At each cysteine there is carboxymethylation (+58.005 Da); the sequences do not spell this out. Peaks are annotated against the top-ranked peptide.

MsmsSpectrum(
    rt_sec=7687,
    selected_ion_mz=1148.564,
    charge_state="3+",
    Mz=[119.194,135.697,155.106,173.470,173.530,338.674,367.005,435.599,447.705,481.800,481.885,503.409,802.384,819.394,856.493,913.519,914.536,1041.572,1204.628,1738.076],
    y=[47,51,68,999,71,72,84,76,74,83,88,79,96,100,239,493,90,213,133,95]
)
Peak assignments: 856.493 [y8], 913.519 [y9 +G], 1041.572 [y10 +Q], 1204.628 [y11 +Y], 819.394 [b8]
Likeliest peptide: SSLTQSNTSLGSDSTLSSASGSLAYQGPGAELLTR
Conf.: 60%
Precursor neutral mass: 3442.670 Da

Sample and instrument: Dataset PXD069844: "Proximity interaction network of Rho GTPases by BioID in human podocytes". The sample was sourced from Homo sapiens. Sample conditions: material: immortalized podocytes, streptavidin pulldown; treatment: BioID bait Rac1; genotype: wild type. The protease used was trypsin. Which instrument? Orbitrap Fusion.